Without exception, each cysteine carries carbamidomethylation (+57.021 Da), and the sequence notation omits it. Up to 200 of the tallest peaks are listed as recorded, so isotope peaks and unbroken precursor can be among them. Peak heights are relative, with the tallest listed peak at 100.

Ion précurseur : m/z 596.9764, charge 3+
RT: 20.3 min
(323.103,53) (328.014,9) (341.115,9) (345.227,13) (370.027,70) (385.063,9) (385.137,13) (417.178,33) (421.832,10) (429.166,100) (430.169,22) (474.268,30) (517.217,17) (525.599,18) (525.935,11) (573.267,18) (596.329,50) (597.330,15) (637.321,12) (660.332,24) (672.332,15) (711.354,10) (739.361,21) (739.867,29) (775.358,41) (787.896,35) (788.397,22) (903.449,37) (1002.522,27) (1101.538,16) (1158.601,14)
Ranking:
#1 TIPGFDGVVKDADEAVR: very high, 99%
Mass error: +1.1 ppm
Explained intensity: 48%
Bonds covered: 10 of 16
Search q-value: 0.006
Taxon: Mus musculus
Neutral mass: 1787.907 Da
Order taken from the database: T1-I2, G4-F5, G7-V8, A12-D13, A15-R17
Annotated peaks:
* 345.23 = y3+
* 474.27 = y4+
* 660.33 = y6+
* 775.36 = y7+
* 903.45 = y8+
* 1002.52 = y9+
* 1158.60 = y11+
* 637.32 = y12++
* 739.36 = y14++
* 787.90 = y15++
* 525.60 = y15+++
* 417.18 = internal PGFD
* 573.27 = internal PGFDGV
* 525.94 = y15+++ isotope
* 739.87 = y14++ isotope
* 788.40 = y15++ isotope

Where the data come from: The sample comes from Mus musculus. The study identifies proteins bound to the Nanog promoter in mouse embryonic stem cells using CAPTURE, a pull-down of biotinylated dCas9 on chromatin. Chromatin from EB5 cells expressing a Nanog promoter-targeting guide RNA (gRNA2) was compared with chromatin from cells expressing a control guide RNA targeting a Gal4 binding sequence (gRNA4). Proteins found only with gRNA2 were taken as Nanog promoter binders. Sample conditions: strain: EB5 mouse embryonic stem cells expressing biotinylated dCas9; material: soluble chromatin; treatment: control guide RNA targeting Gal4 binding sequence (gRNA4); extract: streptavidin affinity purification, on-bead trypsin digestion. Proteins were subjected to digestion with trypsin. Data were collected with HCD fragmentation on Q Exactive.